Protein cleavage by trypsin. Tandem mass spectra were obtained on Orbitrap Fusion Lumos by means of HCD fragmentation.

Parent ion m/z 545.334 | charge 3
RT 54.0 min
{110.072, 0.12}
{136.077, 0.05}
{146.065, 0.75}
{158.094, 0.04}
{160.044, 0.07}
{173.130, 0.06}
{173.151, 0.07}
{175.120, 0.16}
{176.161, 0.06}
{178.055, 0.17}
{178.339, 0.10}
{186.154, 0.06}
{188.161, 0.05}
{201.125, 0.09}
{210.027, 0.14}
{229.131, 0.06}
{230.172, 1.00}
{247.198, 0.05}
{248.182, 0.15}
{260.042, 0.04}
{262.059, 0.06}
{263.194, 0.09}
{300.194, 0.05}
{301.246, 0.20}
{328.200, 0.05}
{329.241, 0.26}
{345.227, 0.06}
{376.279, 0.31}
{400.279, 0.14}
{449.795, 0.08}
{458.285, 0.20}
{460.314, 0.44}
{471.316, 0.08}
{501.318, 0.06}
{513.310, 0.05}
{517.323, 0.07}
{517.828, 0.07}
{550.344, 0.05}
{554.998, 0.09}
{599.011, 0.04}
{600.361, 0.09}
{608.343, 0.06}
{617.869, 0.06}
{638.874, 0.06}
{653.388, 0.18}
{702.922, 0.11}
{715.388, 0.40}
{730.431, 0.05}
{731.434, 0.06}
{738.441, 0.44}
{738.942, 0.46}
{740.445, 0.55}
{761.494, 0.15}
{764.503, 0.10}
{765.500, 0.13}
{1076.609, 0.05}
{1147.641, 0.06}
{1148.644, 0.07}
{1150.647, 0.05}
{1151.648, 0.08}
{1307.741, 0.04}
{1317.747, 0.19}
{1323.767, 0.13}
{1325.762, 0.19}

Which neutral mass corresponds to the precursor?
1632.980 Da = 3 × (m/z − 1.00728).

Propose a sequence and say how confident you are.
[TMT6plex]-VAAEDWK[TMT6plex]K[TMT6plex]
Reliability: 99%

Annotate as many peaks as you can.
tag ion at 230.17; a_1 at 301.25; b_1 at 329.24; y_1 at 376.28; b_2 at 400.28; y_3(2+) at 460.31; b_3 at 471.32; y_4(2+) at 517.83; b_4 at 600.36; y_6(2+) at 617.87; y_7(2+) at 653.39; b_5 at 715.39

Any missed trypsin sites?
1 missed: after K7.